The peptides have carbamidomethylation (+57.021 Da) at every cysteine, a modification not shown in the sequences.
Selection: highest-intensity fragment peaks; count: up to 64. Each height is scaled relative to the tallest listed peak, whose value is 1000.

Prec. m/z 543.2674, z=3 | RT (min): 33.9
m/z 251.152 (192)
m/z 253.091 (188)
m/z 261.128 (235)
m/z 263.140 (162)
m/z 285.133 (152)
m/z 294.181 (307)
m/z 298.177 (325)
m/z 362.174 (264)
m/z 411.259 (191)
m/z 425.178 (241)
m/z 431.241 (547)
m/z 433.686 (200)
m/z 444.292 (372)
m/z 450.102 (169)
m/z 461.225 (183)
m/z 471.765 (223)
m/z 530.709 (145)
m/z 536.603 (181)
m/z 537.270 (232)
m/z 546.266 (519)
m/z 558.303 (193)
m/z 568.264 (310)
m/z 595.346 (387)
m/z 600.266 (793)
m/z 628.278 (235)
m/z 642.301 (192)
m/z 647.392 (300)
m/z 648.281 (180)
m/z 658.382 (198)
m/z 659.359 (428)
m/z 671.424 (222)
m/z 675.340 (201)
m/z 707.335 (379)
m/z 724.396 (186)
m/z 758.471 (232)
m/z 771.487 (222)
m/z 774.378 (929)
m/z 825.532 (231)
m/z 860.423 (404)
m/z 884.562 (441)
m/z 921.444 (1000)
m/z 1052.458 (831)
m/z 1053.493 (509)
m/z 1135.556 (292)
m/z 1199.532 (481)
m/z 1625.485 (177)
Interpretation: TLTLMM[+15.9949]FDIDHFK, probability 55% or TLTLM[+15.9949]MFDIDHFK, probability 40%
Protein's organism: Myxococcus xanthus
Neutral mass: 1626.780 Da
What each peak is (best match):
y2 294.18
y3 431.24
y4 546.27
y5 659.36
y6 774.38
y7 921.44
y7^2+ 461.23
y9 1199.53
y9^2+ 600.27
b6 707.34
y9-CH4SO^2+ 568.26
y10-NH3^2+ 648.28
b3-H2O 298.18
b4-H2O 411.26
parent-H2O^3+ 537.27
int(DH) 253.09
int(HF) 285.13

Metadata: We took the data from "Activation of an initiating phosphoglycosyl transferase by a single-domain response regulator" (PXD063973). The sample analysed here came from Myxococcus xanthus DK 1622. Digestion enzyme: trypsin. These are HCD spectra acquired on Orbitrap Exploris 480.